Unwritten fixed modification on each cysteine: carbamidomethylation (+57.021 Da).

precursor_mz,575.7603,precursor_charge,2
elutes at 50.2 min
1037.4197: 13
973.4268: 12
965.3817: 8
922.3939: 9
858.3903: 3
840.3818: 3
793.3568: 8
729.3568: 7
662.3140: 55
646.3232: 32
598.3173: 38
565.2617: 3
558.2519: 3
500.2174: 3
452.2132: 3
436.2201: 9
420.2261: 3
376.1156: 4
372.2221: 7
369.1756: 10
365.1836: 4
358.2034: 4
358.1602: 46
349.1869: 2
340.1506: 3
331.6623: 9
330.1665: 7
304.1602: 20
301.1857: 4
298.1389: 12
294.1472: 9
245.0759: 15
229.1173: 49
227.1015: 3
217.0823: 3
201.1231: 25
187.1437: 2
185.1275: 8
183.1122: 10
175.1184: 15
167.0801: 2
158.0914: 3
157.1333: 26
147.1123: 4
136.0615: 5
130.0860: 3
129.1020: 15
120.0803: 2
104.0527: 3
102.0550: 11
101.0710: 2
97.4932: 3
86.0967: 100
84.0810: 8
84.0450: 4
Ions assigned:
* 84.0450 = immonium E-H2O
* 84.0810 = immonium K-NH3
* 86.0967 = immonium L/I
* 102.0550 = immonium E
* 104.0527 = immonium M
* 129.1020 = y1-H2O+
* 130.0860 = y1-NH3+
* 147.1123 = y1+
* 201.1231 = a2+
* 217.0823 = int. DE-CO
* 227.1015 = int. PE
* 229.1173 = b2+
* 245.0759 = int. DE
* 294.1472 = y2+
* 298.1389 = int. PEA
* 301.1857 = y3-CH4SO+
* 330.1665 = a3+
* 331.6623 = y6++
* 340.1506 = b3-H2O+
* 358.1602 = b3+
* 365.1836 = y3+
* 369.1756 = int. PEAA
* 372.2221 = y4-CH4SO+
* 376.1156 = int. DEM
* 436.2201 = y4+
* 565.2617 = y5+
* 598.3173 = y6-CH4SO+
* 662.3140 = y6+
* 729.3568 = y7-CH4SO+
* 793.3568 = y7+
* 922.3939 = y8+
* 973.4268 = y9-CH4SO+
* 1037.4197 = y9+
Best hit: IDEMPEAAM[Oxidation]K [0.99]
Modified residues: oxidation on M9
Formula: C47H79N11O18S2
Calculated mass: 1149.5046 Da
Explained intensity: 76%
Observed mass: 1149.506 Da

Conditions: Organisms in this study: Macaca mulatta and Rattus norvegicus. The sample: material: dorsolateral prefrontal cortex; time: 7 years of age; age group: young; extract: heat-stable fraction, total lysate (unenriched). Enzyme: trypsin. Recorded on Q Exactive.